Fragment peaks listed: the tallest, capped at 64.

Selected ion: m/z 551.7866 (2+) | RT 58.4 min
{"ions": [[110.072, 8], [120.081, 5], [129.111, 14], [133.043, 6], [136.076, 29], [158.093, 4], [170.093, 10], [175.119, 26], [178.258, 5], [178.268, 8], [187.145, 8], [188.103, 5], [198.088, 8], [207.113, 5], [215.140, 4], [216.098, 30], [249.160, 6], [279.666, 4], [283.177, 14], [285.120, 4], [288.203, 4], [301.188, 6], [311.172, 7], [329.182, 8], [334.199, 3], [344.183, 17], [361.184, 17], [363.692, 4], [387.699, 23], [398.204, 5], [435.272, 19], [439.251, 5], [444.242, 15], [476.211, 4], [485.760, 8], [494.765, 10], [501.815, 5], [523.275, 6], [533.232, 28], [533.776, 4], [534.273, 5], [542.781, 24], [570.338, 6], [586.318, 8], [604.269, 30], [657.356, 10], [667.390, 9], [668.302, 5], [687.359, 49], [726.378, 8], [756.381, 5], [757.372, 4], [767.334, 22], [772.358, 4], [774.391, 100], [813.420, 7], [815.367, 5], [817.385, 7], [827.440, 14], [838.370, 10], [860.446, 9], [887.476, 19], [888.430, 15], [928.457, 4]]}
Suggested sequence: GGTLSHDFIR
Assignment confidence: 99%
Chemical formula: C48H75N15O15 | Precursor error: +1.8 ppm | Share of listed intensity explained: 56% | Bonds covered: 8 of 9 | Protein match: Plasmid partitioning protein RepAa2 (repAa2, Q2K2C5) | Protein positions: 308-317 | Taxon: Rhizobium etli | Neutral mass: 1101.559 Da
Fragment annotation: Imm-H 110.07, Imm-F 120.08, y1-NH3 158.09, y1 175.12, internal-TL-CO 187.15, a3 188.10, b3-H2O 198.09, internal-TL 215.14, b3 216.10, y2 288.20, a4 301.19, b4-H2O 311.17, b4 329.18, y5^2+ 344.18, y6^2+ 387.70, b5-H2O 398.20, y3 435.27, y7^2+ 444.24, y8-H2O^2+ 485.76, y8^2+ 494.77, y9^2+ 523.28, precursor-H2O^2+ 542.78, b7 668.30, y5 687.36, y6-H2O 756.38, y6 774.39, b8 815.37, y7 887.48, b9 928.46

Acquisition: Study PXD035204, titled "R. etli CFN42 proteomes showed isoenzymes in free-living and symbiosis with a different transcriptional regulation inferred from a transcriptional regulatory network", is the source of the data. In terms of species, the sample is from Rhizobium etli CFN 42. The sample: strain: CFN42; material: free-living cells; setting: free-living culture; time: 6 h growth; medium: minimal medium with ammonium chloride and succinate. The digestion used trypsin. MS/MS on LTQ, fragmentation by HCD.